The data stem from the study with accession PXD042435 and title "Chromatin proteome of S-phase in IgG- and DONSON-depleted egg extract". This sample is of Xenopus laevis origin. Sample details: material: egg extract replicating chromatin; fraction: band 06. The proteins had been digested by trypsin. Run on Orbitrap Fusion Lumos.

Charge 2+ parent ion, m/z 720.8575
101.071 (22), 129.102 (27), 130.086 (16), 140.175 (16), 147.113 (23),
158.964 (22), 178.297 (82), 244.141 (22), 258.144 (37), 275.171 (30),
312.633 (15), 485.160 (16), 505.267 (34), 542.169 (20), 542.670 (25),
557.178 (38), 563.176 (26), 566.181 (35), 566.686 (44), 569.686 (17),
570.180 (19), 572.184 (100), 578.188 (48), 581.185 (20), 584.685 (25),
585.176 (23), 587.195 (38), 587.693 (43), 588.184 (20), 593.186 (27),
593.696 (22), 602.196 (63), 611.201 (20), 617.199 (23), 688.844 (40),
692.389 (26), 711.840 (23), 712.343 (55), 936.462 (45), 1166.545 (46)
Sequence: RLHGIDEDTEQK 0.90
Modified residues: none
Elemental formula: C59H97N19O23
Theoretical neutral mass: 1439.7005 Da
Error: -0.0 ppm
Share of listed intensity explained: 30%
Bonds covered: 4 of 11
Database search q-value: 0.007
Residues whose order the peaks leave open: R1-D6, E7-D8, T9-E10
Peak identities: 147.11 is y1; 275.17 is y2; 505.27 is y4; 692.39 is b6; 936.46 is b8; 1166.55 is b10; 129.10 is y1-H2O; 130.09 is y1-NH3; 258.14 is y2-NH3; 711.84 is parent-H2O^2; 712.34 is parent-NH3^2; 101.07 is immonium Q